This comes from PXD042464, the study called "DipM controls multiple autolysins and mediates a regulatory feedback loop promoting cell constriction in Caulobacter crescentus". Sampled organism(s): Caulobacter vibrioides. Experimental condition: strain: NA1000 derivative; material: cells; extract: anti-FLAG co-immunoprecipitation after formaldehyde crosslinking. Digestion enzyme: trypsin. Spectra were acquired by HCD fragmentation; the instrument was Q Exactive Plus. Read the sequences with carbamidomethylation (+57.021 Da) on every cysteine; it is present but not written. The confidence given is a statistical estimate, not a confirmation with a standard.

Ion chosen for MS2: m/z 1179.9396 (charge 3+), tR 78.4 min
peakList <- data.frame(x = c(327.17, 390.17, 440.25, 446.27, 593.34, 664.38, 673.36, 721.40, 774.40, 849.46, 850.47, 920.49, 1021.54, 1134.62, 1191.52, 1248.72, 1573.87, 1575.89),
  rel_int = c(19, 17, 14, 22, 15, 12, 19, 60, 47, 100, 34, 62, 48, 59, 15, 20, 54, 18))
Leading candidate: LAPEYVTPGVVYLCSDEAPTGAILTAGAGAFALSR
Confidence: probable, 90%
Modifications: only the fixed ones
Formula: C159H249N39O50S
Share of listed intensity explained: 86%
Backbone bonds with an ion: 11 of 34
Order taken from the database: L1-V6, P8-A18, P19-I23, G27-A28, A32-R35
Peak assignments:
mz,ion
327.17,int APTG
390.17,int PEY
440.25,int PTGAI
446.27,y(4)
593.34,y(5)
664.38,y(6)
673.36,b(6)
721.40,y(7)
774.40,b(7)
849.46,y(9)
920.49,y(10)
1021.54,y(11)
1134.62,y(12)
1573.87,y(17)